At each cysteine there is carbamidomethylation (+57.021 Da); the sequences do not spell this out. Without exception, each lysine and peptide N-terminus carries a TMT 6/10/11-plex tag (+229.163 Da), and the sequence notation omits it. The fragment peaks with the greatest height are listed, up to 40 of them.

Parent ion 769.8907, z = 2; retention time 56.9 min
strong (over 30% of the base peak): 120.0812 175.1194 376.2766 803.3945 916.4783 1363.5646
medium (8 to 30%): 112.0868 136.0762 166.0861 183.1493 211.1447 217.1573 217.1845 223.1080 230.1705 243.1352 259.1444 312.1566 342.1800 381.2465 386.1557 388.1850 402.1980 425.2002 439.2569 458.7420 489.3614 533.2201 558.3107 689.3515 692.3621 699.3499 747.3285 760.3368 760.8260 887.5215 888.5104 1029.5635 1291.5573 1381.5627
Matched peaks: 166.0861 [y1 +F] | 223.1080 [y2 +G] | 558.3107 [b3 +NDV] | 689.3515 [b4 +M] | 803.3945 [b5 +N] | 916.4783 [b6 +L] | 1029.5635 [b7 +L] | 120.0812 [immonium F] | 230.1705 [whole tag]
Best hit: NDVMNLLESAGF (99%)
Modified residues: only the fixed ones
Elemental formula: C64[13C]4H108N15[15N]O22S
Precursor mass error: +1.2 ppm
Explained intensity: 34%
Bonds covered: 7 of 11
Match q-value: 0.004
Precursor neutral mass: 1537.767 Da
Cleavage: one end was not made by the enzyme

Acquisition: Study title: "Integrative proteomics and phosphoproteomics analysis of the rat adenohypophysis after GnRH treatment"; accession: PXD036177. The sample under study is from Rattus norvegicus. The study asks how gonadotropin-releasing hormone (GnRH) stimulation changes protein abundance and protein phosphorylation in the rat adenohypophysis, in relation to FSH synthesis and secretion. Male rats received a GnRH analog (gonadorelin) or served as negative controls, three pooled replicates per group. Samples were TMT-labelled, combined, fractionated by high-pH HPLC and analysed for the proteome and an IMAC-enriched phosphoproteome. Conditions of this sample: material: adenohypophysis; multiplexed conditions: negative control and GnRH (gonadorelin) treated. Digestion enzyme: trypsin. Spectra from Q Exactive HF, fragmentation method HCD.